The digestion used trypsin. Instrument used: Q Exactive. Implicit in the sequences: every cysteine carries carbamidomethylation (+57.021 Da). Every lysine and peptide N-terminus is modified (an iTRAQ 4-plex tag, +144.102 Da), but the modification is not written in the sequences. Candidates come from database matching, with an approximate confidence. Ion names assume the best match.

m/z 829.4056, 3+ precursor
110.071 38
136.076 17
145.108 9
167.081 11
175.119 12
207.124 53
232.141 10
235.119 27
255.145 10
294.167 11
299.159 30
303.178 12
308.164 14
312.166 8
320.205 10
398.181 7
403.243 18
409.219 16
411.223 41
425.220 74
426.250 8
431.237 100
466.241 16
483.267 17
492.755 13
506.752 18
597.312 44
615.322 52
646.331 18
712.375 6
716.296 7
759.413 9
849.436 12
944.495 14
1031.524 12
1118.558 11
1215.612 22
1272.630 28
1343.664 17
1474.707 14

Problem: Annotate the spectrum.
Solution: 175.119 = y1 +R; 426.250 = y4 +PGP; 483.267 = y5 +G; 646.331 = y6 +Y; 759.413 = y7 +I; 944.495 = y9 +GQ; 1031.524 = y10 +S; 1118.558 = y11 +S; 1215.612 = y12 +P; 1272.630 = y13 +G; 1343.664 = y14 +A; 1474.707 = y15 +M; 232.141 = b1 +S; 303.178 = b2 +A; 431.237 = b3 +Q; 615.322 = b5 +PS; 712.375 = b6 +P; 849.436 = b7 +H; 425.220 = b7²⁺; 506.752 = b8²⁺ +Y; 255.145 = y2-NH3; 312.166 = y3-NH3; 409.219 = y4-NH3; 466.241 = y5-NH3; 597.312 = b5-H2O; 403.243 = a3; 207.124 = internal PH-CO; 235.119 = internal PH; 398.181 = internal PHY; 110.071 = immonium H; 136.076 = immonium Y; 145.108 = whole tag

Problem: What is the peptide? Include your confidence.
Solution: SAQPSPHYMAGPSSGQIYGPGPR - near certain

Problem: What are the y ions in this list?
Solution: y1, y4, y5, y6, y7, y9, y10, y11, y12, y13, y14 and y15.

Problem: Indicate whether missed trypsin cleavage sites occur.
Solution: None.

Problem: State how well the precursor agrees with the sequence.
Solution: The computed m/z is 829.4050; the error is therefore +0.8 ppm.